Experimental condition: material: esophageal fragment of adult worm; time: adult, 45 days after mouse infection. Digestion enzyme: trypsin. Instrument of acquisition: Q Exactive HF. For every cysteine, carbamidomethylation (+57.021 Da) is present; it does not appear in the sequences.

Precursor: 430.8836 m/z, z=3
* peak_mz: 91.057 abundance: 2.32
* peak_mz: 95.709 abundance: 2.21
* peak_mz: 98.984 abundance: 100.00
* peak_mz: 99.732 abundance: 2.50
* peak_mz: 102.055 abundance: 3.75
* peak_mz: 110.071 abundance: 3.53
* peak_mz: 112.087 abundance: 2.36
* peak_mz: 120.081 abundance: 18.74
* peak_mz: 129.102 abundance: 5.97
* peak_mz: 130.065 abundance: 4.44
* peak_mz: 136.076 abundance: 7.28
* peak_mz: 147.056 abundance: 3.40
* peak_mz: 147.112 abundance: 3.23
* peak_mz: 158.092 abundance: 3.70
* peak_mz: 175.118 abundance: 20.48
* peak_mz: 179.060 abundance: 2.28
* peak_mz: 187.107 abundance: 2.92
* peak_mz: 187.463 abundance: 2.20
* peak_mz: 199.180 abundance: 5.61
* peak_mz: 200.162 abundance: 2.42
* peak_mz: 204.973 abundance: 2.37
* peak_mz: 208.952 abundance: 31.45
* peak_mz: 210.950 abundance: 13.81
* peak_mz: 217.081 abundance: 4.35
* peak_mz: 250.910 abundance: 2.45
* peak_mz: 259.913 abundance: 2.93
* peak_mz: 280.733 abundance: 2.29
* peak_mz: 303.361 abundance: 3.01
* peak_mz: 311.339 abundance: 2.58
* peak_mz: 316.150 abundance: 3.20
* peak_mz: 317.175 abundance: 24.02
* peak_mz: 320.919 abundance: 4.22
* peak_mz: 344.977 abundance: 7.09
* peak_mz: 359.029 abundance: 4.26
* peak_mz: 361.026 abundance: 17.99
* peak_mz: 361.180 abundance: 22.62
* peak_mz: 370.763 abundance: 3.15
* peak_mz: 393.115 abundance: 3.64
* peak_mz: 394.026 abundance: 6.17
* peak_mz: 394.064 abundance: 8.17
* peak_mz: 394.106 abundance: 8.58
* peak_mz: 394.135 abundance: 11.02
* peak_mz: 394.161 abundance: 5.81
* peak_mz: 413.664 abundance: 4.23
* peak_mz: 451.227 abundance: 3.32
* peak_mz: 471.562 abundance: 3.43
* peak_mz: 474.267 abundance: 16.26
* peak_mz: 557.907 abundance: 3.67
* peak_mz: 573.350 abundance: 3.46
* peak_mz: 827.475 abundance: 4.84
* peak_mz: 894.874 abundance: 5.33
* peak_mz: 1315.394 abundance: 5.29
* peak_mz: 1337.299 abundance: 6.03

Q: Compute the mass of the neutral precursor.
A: Subtract 1.00728 from the m/z and multiply the result by 3: 1289.629 Da.

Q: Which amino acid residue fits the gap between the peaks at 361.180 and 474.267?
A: That is a gap of 113.087, so it matches leucine or isoleucine (L/I) (residue mass 113.084).

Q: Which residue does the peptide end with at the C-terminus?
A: Residue: arginine (R).

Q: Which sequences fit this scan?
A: TDVVESWIADR
Confidence in the match: confident, 98%

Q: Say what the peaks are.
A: 175.118 [y1]; 361.180 [y3]; 474.267 [y4]; 217.081 [b2]; 316.150 [b3]; 158.092 [y1-NH3]; 102.055 [Imm-E]; 112.087 [Imm-R-NH3]

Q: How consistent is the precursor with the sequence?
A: Taking 430.8823 as the calculated m/z, the error equals +2.9 ppm.